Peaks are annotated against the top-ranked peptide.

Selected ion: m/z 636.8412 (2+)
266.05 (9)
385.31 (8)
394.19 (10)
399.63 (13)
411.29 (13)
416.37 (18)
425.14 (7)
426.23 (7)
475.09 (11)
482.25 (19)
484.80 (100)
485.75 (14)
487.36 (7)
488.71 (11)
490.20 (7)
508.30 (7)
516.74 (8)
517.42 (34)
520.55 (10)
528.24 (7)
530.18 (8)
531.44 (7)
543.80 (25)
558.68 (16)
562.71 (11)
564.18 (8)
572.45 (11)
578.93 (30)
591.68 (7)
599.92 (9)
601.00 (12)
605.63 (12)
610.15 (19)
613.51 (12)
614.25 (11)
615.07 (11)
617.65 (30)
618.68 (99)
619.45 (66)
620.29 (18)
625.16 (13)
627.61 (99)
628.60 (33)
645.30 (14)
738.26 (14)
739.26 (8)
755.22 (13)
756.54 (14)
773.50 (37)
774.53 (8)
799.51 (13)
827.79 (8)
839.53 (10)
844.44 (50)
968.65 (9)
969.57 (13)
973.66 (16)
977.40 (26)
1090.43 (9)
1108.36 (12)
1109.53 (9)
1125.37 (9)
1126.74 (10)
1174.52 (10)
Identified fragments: b4-H2O+ (411.29), y3+ (416.37), b5-H2O+ (482.25), y8++ (487.36), y4+ (517.42), y10++ (572.45), parent-H2O++ (627.61), y5+ (645.30), b7+ or y6-NH3+ (756.54), y6+ (773.50), y6+ 13C (774.53), b8-H2O+ (839.53), y7+ (844.44), y8+ (973.66), b10+ (1126.74)
Match: EGLEAQQTK(fo)LK
Estimated confidence: fairly confident
Competing matches: none
Elemental formula: C54H93N15O20
Calculated mass: 1271.6721 Da
Precursor error: -3.4 ppm
Bonds covered: 8 of 10
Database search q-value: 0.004
Measured neutral mass: 1271.668 Da

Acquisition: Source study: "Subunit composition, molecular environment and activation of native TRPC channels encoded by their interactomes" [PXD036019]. Species in the dataset: Mus musculus and Rattus norvegicus. Sample conditions: material: brain plasma membrane-enriched fraction; genotype: wild type; extract: solubilised in ComplexioLyte CL-91. enzyme=trypsin. Fragmentation mode: CID. The fragment scans are low resolution (about ±0.5 m/z).